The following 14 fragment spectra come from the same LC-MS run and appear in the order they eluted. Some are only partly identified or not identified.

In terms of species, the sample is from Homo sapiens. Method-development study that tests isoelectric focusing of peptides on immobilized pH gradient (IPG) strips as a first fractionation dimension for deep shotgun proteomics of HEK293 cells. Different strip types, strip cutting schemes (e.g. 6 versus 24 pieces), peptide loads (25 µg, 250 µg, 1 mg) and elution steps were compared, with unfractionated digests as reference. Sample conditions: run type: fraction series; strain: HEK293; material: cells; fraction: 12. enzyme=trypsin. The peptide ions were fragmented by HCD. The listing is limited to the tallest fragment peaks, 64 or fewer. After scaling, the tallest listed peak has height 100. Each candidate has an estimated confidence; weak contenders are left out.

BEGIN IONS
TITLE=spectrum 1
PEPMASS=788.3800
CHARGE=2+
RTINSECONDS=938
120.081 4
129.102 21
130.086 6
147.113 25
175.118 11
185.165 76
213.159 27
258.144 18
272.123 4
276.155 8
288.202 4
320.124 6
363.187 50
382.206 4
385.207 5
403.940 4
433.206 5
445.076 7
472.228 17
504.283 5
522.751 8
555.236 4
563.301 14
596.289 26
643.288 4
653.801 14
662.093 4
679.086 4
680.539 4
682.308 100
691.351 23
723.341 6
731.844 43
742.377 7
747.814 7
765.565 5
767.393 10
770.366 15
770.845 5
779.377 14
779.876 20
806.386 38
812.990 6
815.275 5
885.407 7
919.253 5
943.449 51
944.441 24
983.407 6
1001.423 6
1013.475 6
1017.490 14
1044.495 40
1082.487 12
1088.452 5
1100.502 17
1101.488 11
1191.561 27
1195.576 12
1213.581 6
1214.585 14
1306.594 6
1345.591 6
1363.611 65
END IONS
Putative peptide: LVGDFTHDQSISQ[Deamidated]K
Assignment confidence: 90%
Alternatives: none
Share of listed intensity explained: 77%; Bond coverage: 13 of 13; Observed mass: 1574.745 Da
What each peak is:
| m/z | ion |
|---|---|
| 682.308 | y(12)++ |
| 185.165 | a(2) |
| 1363.611 | y(12) |
| 943.449 | y(8) |
| 363.187 | y(3) |
| 731.844 | y(13)++ |
| 1044.495 | y(9) |
| 806.386 | y(7) |
| 213.159 | b(2) |
| 1191.561 | y(10) |
| 596.289 | y(10)++ |
| 147.113 | y(1) |
| 129.102 | y(1)-H2O |
| 779.876 | prec-NH3++ |
| 258.144 | y(2)-H2O |
| 1100.502 | b(10) |
| 472.228 | y(8)++ |
| 563.301 | y(5) |
| 653.801 | y(11)++ |
| 779.377 | prec-H2O++ |
| 1082.487 | b(10)-H2O |
| 1195.576 | b(11)-H2O |
| 276.155 | y(2) |
| 522.751 | y(9)++ |
| 885.407 | b(8) |
| 1213.581 | b(11) |
| 320.124 | internal-GDF |
| 130.086 | y(1)-NH3 |
| 1013.475 | b(9) |
| 1306.594 | y(11) |
| 1345.591 | y(12)-H2O |
| 385.207 | b(4) |
| 120.081 | Imm-F |
| 272.123 | internal-VGD |

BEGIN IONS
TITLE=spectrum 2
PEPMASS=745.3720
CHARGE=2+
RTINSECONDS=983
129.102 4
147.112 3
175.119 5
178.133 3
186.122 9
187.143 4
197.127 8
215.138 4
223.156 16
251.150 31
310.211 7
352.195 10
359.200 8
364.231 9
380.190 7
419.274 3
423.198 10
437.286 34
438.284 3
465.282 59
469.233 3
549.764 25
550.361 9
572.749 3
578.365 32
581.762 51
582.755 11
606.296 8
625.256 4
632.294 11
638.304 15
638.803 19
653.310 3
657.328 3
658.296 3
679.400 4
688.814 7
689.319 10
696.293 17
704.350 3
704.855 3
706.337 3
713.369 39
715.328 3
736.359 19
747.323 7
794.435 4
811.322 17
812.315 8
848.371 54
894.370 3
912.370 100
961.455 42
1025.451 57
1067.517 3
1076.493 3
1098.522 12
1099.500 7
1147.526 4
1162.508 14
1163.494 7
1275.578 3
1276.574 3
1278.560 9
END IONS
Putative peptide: ITLHITDASDM[Oxidation]TR
Assignment confidence: 99%
Alternatives: none
Share of listed intensity explained: 83%; Bond coverage: 10 of 12; Observed mass: 1488.729 Da
What each peak is:
| m/z | ion |
|---|---|
| 912.370 | y(8) |
| 465.282 | b(4) |
| 1025.451 | y(9) |
| 848.371 | y(8)-CH4SO |
| 581.762 | y(10)++ |
| 961.455 | y(9)-CH4SO |
| 713.369 | prec-CH4SO++ |
| 437.286 | a(4) |
| 578.365 | b(5) |
| 251.150 | internal-LH |
| 638.803 | y(11)++ isotope |
| 736.359 | prec-H2O++ |
| 696.293 | y(6) |
| 811.322 | y(7) |
| 223.156 | internal-LH-CO |
| 638.304 | y(11)++ |
| 1162.508 | y(10) |
| 632.294 | y(6)-CH4SO |
| 352.195 | internal-TLH |
| 423.198 | y(3) |
| 689.319 | y(12)++ isotope |
| 364.231 | internal-LHI |
| 197.127 | b(2)-H2O |
| 359.200 | y(3)-CH4SO |
| 688.814 | y(12)++ |
| 747.323 | y(7)-CH4SO |
| 310.211 | b(3)-H2O |
| 175.119 | y(1) |
| 215.138 | b(2) |
| 679.400 | b(6) |
| 794.435 | b(7) |
| 187.143 | a(2) |
| 625.256 | y(5) |
| 1276.574 | y(11) isotope |
| 1067.517 | b(10) |
| 894.370 | y(8)-H2O |
| 1275.578 | y(11) |
| 572.749 | y(10)-H2O++ |
| 658.296 | b(12)++ |

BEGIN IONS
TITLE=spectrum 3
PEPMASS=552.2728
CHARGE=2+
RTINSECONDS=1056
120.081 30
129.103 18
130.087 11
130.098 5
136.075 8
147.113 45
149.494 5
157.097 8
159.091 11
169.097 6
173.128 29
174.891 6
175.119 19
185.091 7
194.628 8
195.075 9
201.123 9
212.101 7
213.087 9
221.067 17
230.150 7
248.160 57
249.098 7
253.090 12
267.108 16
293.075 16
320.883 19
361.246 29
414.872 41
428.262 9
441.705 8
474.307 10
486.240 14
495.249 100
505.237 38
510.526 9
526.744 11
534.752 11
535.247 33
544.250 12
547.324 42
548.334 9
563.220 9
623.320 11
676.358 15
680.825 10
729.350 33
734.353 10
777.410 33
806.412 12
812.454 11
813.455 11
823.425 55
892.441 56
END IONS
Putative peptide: NPDTQ[Deamidated]WITK
Assignment confidence: 99%
Alternatives: none
Share of listed intensity explained: 45%; Bond coverage: 8 of 8; Observed mass: 1102.531 Da
What each peak is:
| m/z | ion |
|---|---|
| 495.249 | y(8)++ |
| 248.160 | y(2) |
| 892.441 | y(7) |
| 147.113 | y(1) |
| 547.324 | y(4) |
| 777.410 | y(6) |
| 361.246 | y(3) |
| 129.103 | y(1)-H2O |
| 676.358 | y(5) |
| 486.240 | y(8)-H2O++ |
| 159.091 | Imm-W |
| 130.087 | y(1)-NH3 |
| 195.075 | b(2)-NH3 |
| 213.087 | internal-PD |
| 212.101 | b(2) |
| 185.091 | internal-PD-CO |
| 230.150 | y(2)-H2O |

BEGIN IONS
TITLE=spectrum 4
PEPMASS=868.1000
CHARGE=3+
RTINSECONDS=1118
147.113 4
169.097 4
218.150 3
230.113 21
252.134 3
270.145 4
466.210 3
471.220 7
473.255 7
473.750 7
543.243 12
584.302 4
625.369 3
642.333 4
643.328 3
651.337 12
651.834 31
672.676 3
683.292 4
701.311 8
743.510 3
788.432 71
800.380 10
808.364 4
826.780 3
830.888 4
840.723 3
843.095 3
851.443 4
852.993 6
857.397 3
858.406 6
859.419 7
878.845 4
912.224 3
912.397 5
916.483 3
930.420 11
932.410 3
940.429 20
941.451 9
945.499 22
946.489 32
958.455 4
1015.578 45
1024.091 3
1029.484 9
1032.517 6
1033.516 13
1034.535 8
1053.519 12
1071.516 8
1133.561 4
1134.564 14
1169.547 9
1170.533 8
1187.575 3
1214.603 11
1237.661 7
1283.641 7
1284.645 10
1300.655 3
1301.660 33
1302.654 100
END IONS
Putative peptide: TQPSSGVDSAVGTLPATSPQSTSVQ[Deamidated]AK
Assignment confidence: 50%
Alternatives: TQPSSGVDSAVGTLPATSPQ[Deamidated]STSVQAK (40%)
Observed mass: 2601.278 Da
What each peak is under the best match:
| m/z | ion |
|---|---|
| 1302.654 | y(13) |
| 946.489 | y(9) |
| 651.834 | y(13)++ |
| 230.113 | b(2) |
| 1134.564 | y(11) |
| 1033.516 | y(10) |
| 543.243 | internal-PSSGVD |
| 930.420 | b(10) |
| 1284.645 | y(13)-H2O |
| 1169.547 | b(13)-H2O |
| 1029.484 | b(11) |
| 1170.533 | b(13)-NH3 |
| 473.750 | y(9)++ |
| 912.397 | b(10)-H2O |
| 169.097 | internal-PA |
| 147.113 | y(1) |
| 270.145 | internal-PAT |
| 218.150 | y(2) |
| 252.134 | internal-PAT-H2O |

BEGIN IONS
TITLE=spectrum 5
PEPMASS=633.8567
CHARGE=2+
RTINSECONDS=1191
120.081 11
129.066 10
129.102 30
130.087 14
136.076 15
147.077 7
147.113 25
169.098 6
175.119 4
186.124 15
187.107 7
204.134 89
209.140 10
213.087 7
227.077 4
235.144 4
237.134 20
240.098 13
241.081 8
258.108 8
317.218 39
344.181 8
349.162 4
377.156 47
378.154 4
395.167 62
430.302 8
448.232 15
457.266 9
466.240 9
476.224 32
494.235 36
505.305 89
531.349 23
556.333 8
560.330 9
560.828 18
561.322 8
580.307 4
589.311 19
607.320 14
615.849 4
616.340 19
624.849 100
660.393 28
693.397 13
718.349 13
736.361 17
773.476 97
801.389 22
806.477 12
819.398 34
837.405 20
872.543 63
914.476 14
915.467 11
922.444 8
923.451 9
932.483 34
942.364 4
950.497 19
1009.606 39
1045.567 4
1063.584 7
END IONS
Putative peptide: Q[Deamidated]QHVIETLIGK
Assignment confidence: 95%
Alternatives: none
Share of listed intensity explained: 82%; Bond coverage: 9 of 10; Observed mass: 1265.699 Da
What each peak is:
| m/z | ion |
|---|---|
| 624.849 | prec-H2O++ |
| 773.476 | y(7) |
| 204.134 | y(2) |
| 505.305 | y(9)++ |
| 872.543 | y(8) |
| 395.167 | b(3) |
| 377.156 | b(3)-H2O |
| 317.218 | y(3) |
| 1009.606 | y(9) |
| 494.235 | b(4) |
| 932.483 | b(8)-H2O |
| 819.398 | b(7)-H2O |
| 476.224 | b(4)-H2O |
| 129.102 | y(1)-H2O |
| 660.393 | y(6) |
| 147.113 | y(1) |
| 531.349 | y(5) |
| 237.134 | internal-HV |
| 837.405 | b(7) |
| 589.311 | b(5)-H2O |
| 950.497 | b(8) |
| 736.361 | b(6) |
| 186.124 | y(2)-H2O |
| 607.320 | b(5) |
| 130.087 | y(1)-NH3 |
| 240.098 | b(2)-H2O |
| 718.349 | b(6)-H2O |
| 209.140 | internal-HV-CO |
| 560.330 | y(10)-H2O++ |
| 457.266 | internal-IETL |
| 466.240 | a(4) |
| 430.302 | y(4) |
| 258.108 | b(2) |
| 241.081 | b(2)-NH3 |
| 344.181 | internal-IET |
| 1063.584 | b(9) |
| 187.107 | y(2)-NH3 |
| 1045.567 | b(9)-H2O |

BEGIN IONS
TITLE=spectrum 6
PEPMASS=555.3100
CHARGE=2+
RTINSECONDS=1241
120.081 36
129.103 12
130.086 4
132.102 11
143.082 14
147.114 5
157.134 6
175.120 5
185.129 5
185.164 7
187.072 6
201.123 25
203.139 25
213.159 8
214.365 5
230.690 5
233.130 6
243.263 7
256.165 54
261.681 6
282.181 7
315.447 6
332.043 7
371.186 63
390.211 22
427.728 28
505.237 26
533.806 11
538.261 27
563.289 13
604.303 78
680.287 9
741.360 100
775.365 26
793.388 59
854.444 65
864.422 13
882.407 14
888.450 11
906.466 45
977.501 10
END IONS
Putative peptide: [Carbamyl]-VILHVDQSR
Assignment confidence: 99%
Alternatives: none
Share of listed intensity explained: 51%; Bond coverage: 7 of 8; Observed mass: 1108.605 Da
What each peak is:
| m/z | ion |
|---|---|
| 741.360 | y(6) |
| 604.303 | y(5) |
| 854.444 | y(7) |
| 371.186 | y(6)++ |
| 256.165 | b(2) |
| 427.728 | y(7)++ |
| 505.237 | y(4) |
| 390.211 | y(3) |
| 143.082 | b(1) |
| 175.120 | y(1) |

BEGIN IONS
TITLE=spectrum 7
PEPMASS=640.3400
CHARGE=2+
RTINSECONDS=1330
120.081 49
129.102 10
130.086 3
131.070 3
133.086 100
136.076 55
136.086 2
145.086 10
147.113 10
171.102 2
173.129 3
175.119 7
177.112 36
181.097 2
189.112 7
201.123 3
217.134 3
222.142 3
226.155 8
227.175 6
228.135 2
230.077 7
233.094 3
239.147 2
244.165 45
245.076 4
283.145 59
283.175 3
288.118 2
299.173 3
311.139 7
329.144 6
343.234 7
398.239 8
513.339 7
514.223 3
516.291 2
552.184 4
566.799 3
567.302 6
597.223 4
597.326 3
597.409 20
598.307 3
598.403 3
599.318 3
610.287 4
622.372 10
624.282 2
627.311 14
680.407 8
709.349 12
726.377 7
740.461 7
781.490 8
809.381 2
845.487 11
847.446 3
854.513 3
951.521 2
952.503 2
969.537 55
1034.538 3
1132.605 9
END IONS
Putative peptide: FYN[Deamidated]NVQGLVPK
Assignment confidence: 95%
Alternatives: FYNN[Deamidated]VQGLVPK (5%)
Share of listed intensity explained: 52%; Bond coverage: 8 of 10; Observed mass: 1278.665 Da
What each peak is under the best match:
| m/z | ion |
|---|---|
| 283.145 | a(2) |
| 969.537 | y(9) |
| 136.076 | Imm-Y |
| 120.081 | Imm-F |
| 244.165 | y(2) |
| 147.113 | y(1) |
| 129.102 | y(1)-H2O |
| 1132.605 | y(10) |
| 398.239 | internal-VQGL |
| 226.155 | y(2)-H2O |
| 230.077 | internal-N[Deamidated]N |
| 740.461 | y(7) |
| 513.339 | y(5) |
| 311.139 | b(2) |
| 343.234 | y(3) |
| 329.144 | internal-N[Deamidated]NV |
| 130.086 | y(1)-NH3 |
| 566.799 | y(10)++ |
| 299.173 | internal-QGL |
| 854.513 | y(8) |
| 952.503 | y(9)-NH3 |
| 228.135 | internal-VQ |

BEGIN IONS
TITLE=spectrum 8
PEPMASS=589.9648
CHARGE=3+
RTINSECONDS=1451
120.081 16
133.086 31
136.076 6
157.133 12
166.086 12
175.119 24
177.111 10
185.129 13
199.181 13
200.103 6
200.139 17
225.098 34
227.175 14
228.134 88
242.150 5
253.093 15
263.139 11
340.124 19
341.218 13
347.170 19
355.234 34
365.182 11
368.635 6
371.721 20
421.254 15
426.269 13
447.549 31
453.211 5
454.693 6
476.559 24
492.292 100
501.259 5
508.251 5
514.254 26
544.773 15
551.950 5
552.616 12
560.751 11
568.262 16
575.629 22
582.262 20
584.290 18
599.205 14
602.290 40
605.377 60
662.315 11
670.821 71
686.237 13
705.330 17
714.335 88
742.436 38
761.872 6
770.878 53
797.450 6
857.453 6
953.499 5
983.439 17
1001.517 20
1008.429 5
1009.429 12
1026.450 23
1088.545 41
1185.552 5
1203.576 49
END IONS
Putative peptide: [Carbamyl]-ALLSHDSGSDHLAFVR
Assignment confidence: 99%
Alternatives: none
Share of listed intensity explained: 75%; Bond coverage: 12 of 15; Observed mass: 1766.873 Da
What each peak is:
| m/z | ion |
|---|---|
| 492.292 | y(4) |
| 714.335 | y(13)++ |
| 228.134 | b(2) |
| 670.821 | y(12)++ |
| 605.377 | y(5) |
| 770.878 | y(14)++ |
| 1203.576 | y(11) |
| 1088.545 | y(10) |
| 602.290 | y(11)++ |
| 742.436 | y(6) |
| 225.098 | internal-SH |
| 514.254 | y(14)+++ |
| 175.119 | y(1) |
| 476.559 | y(13)+++ |
| 1026.450 | b(10) |
| 582.262 | b(11)++ |
| 371.721 | y(6)++ |
| 1001.517 | y(9) |
| 340.124 | internal-SHD |
| 584.290 | prec-NH3+++ |
| 705.330 | y(13)-H2O++ |
| 200.139 | a(2) |
| 120.081 | Imm-F |
| 421.254 | y(3) |
| 253.093 | internal-HD |
| 544.773 | y(10)++ |
| 227.175 | internal-LL |
| 199.181 | internal-LL-CO |
| 341.218 | b(3) |
| 185.129 | internal-LA |
| 157.133 | internal-LA-CO |
| 761.872 | y(14)-H2O++ |
| 551.950 | y(15)+++ |
| 501.259 | y(9)++ |
| 453.211 | internal-LSHD |
| 1185.552 | y(11)-H2O |
| 1008.429 | b(10)-H2O |

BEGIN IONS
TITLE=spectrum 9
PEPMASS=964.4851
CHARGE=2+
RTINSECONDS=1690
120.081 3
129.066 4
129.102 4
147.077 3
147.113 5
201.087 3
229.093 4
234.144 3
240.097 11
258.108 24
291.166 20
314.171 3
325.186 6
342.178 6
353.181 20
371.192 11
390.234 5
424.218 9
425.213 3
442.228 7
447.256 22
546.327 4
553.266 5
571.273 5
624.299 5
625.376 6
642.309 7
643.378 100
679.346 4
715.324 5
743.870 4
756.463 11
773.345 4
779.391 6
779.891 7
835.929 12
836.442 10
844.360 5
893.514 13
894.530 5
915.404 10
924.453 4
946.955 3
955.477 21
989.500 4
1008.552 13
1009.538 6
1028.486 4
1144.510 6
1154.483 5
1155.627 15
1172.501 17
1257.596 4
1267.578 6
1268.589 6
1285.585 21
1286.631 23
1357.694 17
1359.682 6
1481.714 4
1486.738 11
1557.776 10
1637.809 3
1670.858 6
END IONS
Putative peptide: EQLAQ[Deamidated]AMFDHIPVGVGSK
Assignment confidence: 99%
Alternatives: none
Share of listed intensity explained: 82%; Bond coverage: 16 of 17; Observed mass: 1926.956 Da
What each peak is:
| m/z | ion |
|---|---|
| 643.378 | y(7) |
| 258.108 | b(2) |
| 447.256 | y(5) |
| 1285.585 | b(11) |
| 955.477 | prec-H2O++ |
| 291.166 | y(3) |
| 353.181 | b(3)-H2O |
| 1172.501 | b(10) |
| 1357.694 | y(13) |
| 1155.627 | y(11) |
| 1008.552 | y(10) |
| 893.514 | y(9) |
| 835.929 | y(16)++ |
| 371.192 | b(3) |
| 240.097 | b(2)-H2O |
| 1486.738 | y(14) |
| 756.463 | y(8) |
| 1557.776 | y(15) |
| 424.218 | b(4)-H2O |
| 779.891 | y(15)++ isotope |
| 642.309 | b(6) |
| 442.228 | b(4) |
| 779.391 | y(15)++ |
| 1268.589 | b(11)-H2O isotope |
| 1670.858 | y(16) |
| 1267.578 | b(11)-H2O |
| 1144.510 | a(10) |
| 625.376 | y(7)-H2O |
| 390.234 | y(4) |
| 624.299 | b(6)-H2O |
| 1154.483 | b(10)-H2O |
| 553.266 | b(5)-H2O |
| 571.273 | b(5) |
| 147.113 | y(1) |
| 1257.596 | a(11) |
| 1481.714 | b(13) |
| 129.102 | y(1)-H2O |
| 546.327 | y(6) |
| 773.345 | b(7) |
| 743.870 | y(14)++ |
| 679.346 | y(13)++ |
| 1637.809 | b(15) |
| 234.144 | y(2) |
| 314.171 | internal-LAQ[Deamidated] |
| 201.087 | internal-AQ[Deamidated] |
| 120.081 | Imm-F |

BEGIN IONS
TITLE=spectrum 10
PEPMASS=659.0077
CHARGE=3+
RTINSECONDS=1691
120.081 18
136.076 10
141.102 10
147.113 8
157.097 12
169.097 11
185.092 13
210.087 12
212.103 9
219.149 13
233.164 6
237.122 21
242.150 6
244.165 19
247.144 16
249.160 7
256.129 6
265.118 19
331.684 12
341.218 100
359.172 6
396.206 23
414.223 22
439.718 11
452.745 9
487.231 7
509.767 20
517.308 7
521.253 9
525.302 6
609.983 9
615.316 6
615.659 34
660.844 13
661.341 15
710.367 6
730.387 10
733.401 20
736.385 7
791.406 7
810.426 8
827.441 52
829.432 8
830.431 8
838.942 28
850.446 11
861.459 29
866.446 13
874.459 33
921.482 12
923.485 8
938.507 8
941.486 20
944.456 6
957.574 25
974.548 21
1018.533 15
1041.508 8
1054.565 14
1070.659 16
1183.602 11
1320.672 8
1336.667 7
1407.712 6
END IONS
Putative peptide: [Carbamyl]-SPAGSIVHELNPNFQPPK
Assignment confidence: 99%
Alternatives: none
Share of listed intensity explained: 51%; Bond coverage: 14 of 17; Observed mass: 1974.001 Da
What each peak is:
| m/z | ion |
|---|---|
| 341.218 | y(3) |
| 827.441 | y(7) |
| 615.659 | y(17)+++ |
| 874.459 | y(16)++ |
| 838.942 | y(15)++ |
| 414.223 | y(7)++ |
| 941.486 | y(8) |
| 244.165 | y(2) |
| 120.081 | Imm-F |
| 661.341 | y(11)++ isotope |
| 1054.565 | y(9) |
| 660.844 | y(11)++ |
| 210.087 | b(2)-H2O |
| 169.097 | internal-PA |
| 1183.602 | y(10) |
| 730.387 | y(6) |
| 141.102 | internal-PA-CO |
| 212.103 | internal-NP |
| 830.431 | y(15)-NH3++ |
| 147.113 | y(1) |
| 810.426 | y(14)++ |
| 1320.672 | y(11) |
| 487.231 | internal-PNFQ |
| 359.172 | internal-PNF |
| 710.367 | y(12)++ |
| 525.302 | internal-PAGSIV |

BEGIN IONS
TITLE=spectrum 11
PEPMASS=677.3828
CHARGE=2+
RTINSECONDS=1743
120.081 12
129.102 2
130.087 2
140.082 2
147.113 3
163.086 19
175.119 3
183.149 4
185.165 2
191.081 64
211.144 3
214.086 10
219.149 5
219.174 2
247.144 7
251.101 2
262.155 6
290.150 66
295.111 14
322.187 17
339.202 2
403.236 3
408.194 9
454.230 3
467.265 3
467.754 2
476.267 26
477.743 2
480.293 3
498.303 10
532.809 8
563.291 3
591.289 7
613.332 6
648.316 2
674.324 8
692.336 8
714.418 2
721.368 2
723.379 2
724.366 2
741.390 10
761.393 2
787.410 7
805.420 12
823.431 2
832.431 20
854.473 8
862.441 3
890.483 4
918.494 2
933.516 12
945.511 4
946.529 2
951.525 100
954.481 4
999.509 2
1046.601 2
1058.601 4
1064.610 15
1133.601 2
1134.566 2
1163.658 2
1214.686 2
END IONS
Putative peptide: [Carbamyl]-FVLPLQDHTIK
Assignment confidence: 99%
Alternatives: none
Share of listed intensity explained: 71%; Bond coverage: 8 of 10; Observed mass: 1352.751 Da
What each peak is:
| m/z | ion |
|---|---|
| 951.525 | y(8) |
| 290.150 | b(2) |
| 191.081 | b(1) |
| 476.267 | y(8)++ |
| 163.086 | a(1) |
| 1064.610 | y(9) |
| 933.516 | y(8)-H2O |
| 120.081 | Imm-F |
| 741.390 | y(6) |
| 498.303 | y(4) |
| 854.473 | y(7) |
| 692.336 | internal-PLQDHT |
| 532.809 | y(9)++ |
| 591.289 | internal-PLQDH |
| 613.332 | y(5) |
| 262.155 | a(2) |
| 183.149 | internal-LP-CO |
| 147.113 | y(1) |
| 403.236 | b(3) |
| 454.230 | internal-PLQD |
| 480.293 | y(4)-H2O |
| 467.265 | y(8)-H2O++ |
| 211.144 | internal-LP |
| 724.366 | y(6)-NH3 |
| 723.379 | y(6)-H2O |
| 339.202 | internal-PLQ |
| 129.102 | y(1)-H2O |
| 467.754 | y(8)-NH3++ |
| 1046.601 | y(9)-H2O |
| 130.087 | y(1)-NH3 |

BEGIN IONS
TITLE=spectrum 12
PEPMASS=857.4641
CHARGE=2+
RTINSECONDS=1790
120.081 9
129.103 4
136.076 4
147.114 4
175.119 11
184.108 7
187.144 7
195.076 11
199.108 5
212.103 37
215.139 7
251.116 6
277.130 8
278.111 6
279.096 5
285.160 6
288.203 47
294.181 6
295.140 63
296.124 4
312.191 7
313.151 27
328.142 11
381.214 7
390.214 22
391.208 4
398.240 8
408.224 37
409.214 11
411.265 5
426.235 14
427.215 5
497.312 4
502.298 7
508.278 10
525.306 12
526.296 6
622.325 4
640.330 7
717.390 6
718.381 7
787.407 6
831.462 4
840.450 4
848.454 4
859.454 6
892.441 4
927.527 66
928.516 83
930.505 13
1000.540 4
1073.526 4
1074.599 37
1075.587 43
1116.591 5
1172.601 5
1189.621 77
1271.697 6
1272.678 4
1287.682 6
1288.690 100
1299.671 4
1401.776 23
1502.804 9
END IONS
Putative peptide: NPTIVN[Deamidated]FPITNVDLR
Assignment confidence: 98%
Alternatives: none
Share of listed intensity explained: 67%; Bond coverage: 10 of 14; Observed mass: 1712.914 Da
What each peak is:
| m/z | ion |
|---|---|
| 1288.690 | y(11) |
| 1189.621 | y(10) |
| 927.527 | y(8) |
| 295.140 | b(3)-H2O |
| 288.203 | y(2) |
| 1074.599 | y(9) |
| 408.224 | b(4)-H2O |
| 212.103 | b(2) |
| 313.151 | b(3) |
| 1401.776 | y(12) |
| 426.235 | b(4) |
| 525.306 | b(5) |
| 175.119 | y(1) |
| 195.076 | b(2)-NH3 |
| 508.278 | b(5)-NH3 |
| 120.081 | Imm-F |
| 398.240 | a(4) |
| 215.139 | internal-TI |
| 187.144 | internal-TI-CO |
| 640.330 | b(6) |
| 502.298 | y(4) |
| 312.191 | internal-PTI |
| 184.108 | a(2) |
| 294.181 | internal-PTI-H2O |
| 717.390 | y(6) |
| 199.108 | internal-PT |
| 1172.601 | y(10)-NH3 |
| 296.124 | b(3)-NH3 |
| 848.454 | prec-H2O++ |
| 622.325 | b(6)-H2O |
| 497.312 | a(5) |

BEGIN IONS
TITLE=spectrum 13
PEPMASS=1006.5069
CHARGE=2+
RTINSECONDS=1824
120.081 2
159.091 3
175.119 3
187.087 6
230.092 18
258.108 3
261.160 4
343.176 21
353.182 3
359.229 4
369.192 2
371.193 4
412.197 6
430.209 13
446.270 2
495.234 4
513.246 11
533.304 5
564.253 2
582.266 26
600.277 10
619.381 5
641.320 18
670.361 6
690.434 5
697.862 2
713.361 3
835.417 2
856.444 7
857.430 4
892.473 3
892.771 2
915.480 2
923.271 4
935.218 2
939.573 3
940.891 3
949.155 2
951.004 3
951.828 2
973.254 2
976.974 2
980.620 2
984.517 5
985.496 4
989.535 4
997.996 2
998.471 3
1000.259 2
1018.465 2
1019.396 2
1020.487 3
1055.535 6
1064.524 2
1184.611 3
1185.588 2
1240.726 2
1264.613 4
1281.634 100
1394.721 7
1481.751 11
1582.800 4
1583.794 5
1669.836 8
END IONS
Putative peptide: [Carbamyl]-WLSTSIPEAQWHSSLAR
Assignment confidence: 99%
Alternatives: none
Share of listed intensity explained: 66%; Bond coverage: 12 of 16; Observed mass: 2010.999 Da
What each peak is:
| m/z | ion |
|---|---|
| 1281.634 | y(11) |
| 343.176 | b(2) |
| 641.320 | y(11)++ |
| 230.092 | b(1) |
| 430.209 | b(3) |
| 513.246 | b(4)-H2O |
| 1481.751 | y(13) |
| 600.277 | b(5)-H2O |
| 1669.836 | y(15) |
| 1394.721 | y(12) |
| 856.444 | y(7) |
| 412.197 | b(3)-H2O |
| 670.361 | y(6) |
| 1055.535 | y(9) |
| 533.304 | y(5) |
| 1583.794 | y(14) isotope |
| 1582.800 | y(14) |
| 1264.613 | y(11)-NH3 |
| 713.361 | b(6)-H2O |
| 175.119 | y(1) |
| 159.091 | Imm-W |
| 446.270 | y(4) |
| 835.417 | y(15)++ |
| 697.862 | y(12)++ |
| 997.996 | prec-NH3++ |

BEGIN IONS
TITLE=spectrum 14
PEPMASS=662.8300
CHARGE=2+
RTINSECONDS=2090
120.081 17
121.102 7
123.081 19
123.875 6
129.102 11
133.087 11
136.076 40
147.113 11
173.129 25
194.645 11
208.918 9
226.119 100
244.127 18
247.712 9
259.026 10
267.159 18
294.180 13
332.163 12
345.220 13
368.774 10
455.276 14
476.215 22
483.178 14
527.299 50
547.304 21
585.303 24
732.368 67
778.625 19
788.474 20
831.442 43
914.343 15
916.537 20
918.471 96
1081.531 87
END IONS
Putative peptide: [Carbamyl]-TVYSVFGFSFK
Assignment confidence: 99%
Alternatives: none
Share of listed intensity explained: 62%; Bond coverage: 7 of 10; Observed mass: 1323.645 Da
What each peak is:
| m/z | ion |
|---|---|
| 226.119 | b(2)-H2O |
| 918.471 | y(8) |
| 1081.531 | y(9) |
| 732.368 | y(6) |
| 831.442 | y(7) |
| 136.076 | Imm-Y |
| 585.303 | y(5) |
| 476.215 | b(4)-H2O |
| 244.127 | b(2) |
| 120.081 | Imm-F |
| 294.180 | y(2) |
| 147.113 | y(1) |
| 129.102 | y(1)-H2O |